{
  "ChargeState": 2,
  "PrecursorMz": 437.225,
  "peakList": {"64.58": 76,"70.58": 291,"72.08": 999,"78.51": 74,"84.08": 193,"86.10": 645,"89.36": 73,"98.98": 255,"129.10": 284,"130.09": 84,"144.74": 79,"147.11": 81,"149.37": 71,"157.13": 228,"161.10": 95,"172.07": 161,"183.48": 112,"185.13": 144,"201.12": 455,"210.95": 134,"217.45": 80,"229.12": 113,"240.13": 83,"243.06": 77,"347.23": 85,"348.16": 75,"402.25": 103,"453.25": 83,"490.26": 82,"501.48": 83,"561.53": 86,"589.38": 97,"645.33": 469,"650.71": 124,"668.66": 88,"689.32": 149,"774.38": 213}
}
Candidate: VENEINR (70%)
Neutral mass: 872.435 Da
Explained peaks:
72.08 imm(V)
86.10 imm(L/I)
645.33 y5
201.12 a2
774.38 y6
229.12 b2
402.25 y3

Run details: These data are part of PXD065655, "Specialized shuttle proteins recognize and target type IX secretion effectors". The sample comes from Flavobacterium johnsoniae. Cells cross-linked with DSSO, lysed in DDM, anti-GFP agarose pull-down, short SDS-PAGE stacking, in-gel trypsin digest; nanoLC C18 50 cm, Q Exactive Plus, data-dependent top-10 HCD, label-free quantification. Sample details: strain: CJ1827 (streptomycin-resistant derivative of ATCC 17061); material: cell lysate; medium: Casitone Yeast Extract (CYE); extract: anti-GFP co-immunoprecipitation after DSSO cross-linking. The proteins had been digested by trypsin. Instrument used: Q Exactive Plus. Note that fragments of known charge are reported as if singly charged.